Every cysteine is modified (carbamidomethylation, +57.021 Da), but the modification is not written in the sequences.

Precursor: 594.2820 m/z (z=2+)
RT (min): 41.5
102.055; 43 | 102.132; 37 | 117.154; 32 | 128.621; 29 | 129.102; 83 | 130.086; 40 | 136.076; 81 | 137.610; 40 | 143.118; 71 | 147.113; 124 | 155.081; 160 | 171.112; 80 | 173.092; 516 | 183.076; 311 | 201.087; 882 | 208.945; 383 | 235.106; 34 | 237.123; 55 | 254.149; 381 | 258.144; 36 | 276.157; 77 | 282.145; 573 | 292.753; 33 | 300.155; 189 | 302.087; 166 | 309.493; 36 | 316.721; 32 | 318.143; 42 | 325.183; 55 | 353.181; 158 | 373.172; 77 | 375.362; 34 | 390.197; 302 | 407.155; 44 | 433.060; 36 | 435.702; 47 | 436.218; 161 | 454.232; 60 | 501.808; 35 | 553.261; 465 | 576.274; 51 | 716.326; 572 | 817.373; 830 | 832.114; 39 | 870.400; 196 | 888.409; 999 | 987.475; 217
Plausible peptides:
1) EAVATYYNEK (99%)
Elemental formula: C53H78N12O19
Theoretical neutral mass: 1186.5506 Da
Error: -1.0 ppm
Intensity explained: 79%
Cleavages seen: 8 of 9
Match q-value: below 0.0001
Interpreted peaks: 888.409: y7; 201.087: b2; 817.373: y6; 282.145: b3-H2O; 716.326: y5; 173.092: a2; 553.261: y4; 183.076: b2-H2O; 390.197: y3; 987.475: y8; 870.400: y7-H2O; 300.155: b3; 353.181: b4-H2O; 147.113: y1; 129.102: y1-H2O; 136.076: Imm-Y; 171.112: AV internal; 373.172: y3-NH3; 276.157: y2; 143.118: AV-CO internal; 454.232: b5-H2O; 435.702: y7-H2O²⁺; 407.155: YNE internal; 102.055: a1; 130.086: y1-NH3; 258.144: y2-H2O

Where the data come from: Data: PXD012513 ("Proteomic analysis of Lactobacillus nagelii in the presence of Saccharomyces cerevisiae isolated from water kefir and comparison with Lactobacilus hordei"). Cultures TCA-precipitated, acetone washed, urea lysis with glass-bead disruption, DTT reduction, chloroacetamide alkylation, trypsin digestion, C18 desalting; nanoLC C18 120 min gradient on Q Exactive HF, data-dependent HCD, label-free. The sample: organism: Liquorilactobacillus hordei; strain: TMW 1.1822; material: whole culture cells; treatment: none (single culture); time: 10 hour; medium: water kefir medium. The peptides come from proteins digested with trypsin. For these measurements the instrument was Q Exactive HF and fragmentation was done by HCD.